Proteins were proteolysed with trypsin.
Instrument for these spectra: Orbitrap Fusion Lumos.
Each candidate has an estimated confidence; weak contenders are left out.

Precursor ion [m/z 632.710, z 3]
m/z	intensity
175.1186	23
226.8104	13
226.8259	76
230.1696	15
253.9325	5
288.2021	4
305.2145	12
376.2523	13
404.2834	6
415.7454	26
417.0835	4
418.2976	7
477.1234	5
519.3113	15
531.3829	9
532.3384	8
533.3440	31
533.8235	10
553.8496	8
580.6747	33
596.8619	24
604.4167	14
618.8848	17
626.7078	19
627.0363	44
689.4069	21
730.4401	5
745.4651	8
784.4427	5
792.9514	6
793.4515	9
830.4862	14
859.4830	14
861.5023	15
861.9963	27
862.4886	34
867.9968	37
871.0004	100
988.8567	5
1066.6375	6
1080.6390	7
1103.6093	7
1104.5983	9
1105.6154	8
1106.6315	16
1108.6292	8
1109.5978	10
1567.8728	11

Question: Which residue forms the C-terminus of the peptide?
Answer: R (arginine).

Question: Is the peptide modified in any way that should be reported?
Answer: Yes - a TMTpro tag on the N-terminus and a TMTpro tag on K3.

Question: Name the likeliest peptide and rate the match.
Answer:
- [TMTpro]-VDK[TMTpro]DAVSRLER - 0.99

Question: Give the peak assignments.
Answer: 175.12: y1; 305.21: tag ion; 404.28: b1; 415.75: y7 2+; 519.31: b2; 533.82: b4 2+; 618.88: b6 2+; 626.71: precursor-H2O 3+; 627.04: precursor-NH3 3+; 689.41: y9 2+; 830.49: y7; 861.50: b10 2+; 862.00: b10 2+ M+1; 1066.64: b4

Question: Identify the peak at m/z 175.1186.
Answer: Ion y1 is the peak at m/z 175.1186: the last residue (R), charge 1+.

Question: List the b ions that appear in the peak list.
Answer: b1, b2, b4, b6 and b10.

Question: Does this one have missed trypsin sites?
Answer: Count: 2. Location: after K3 and R8.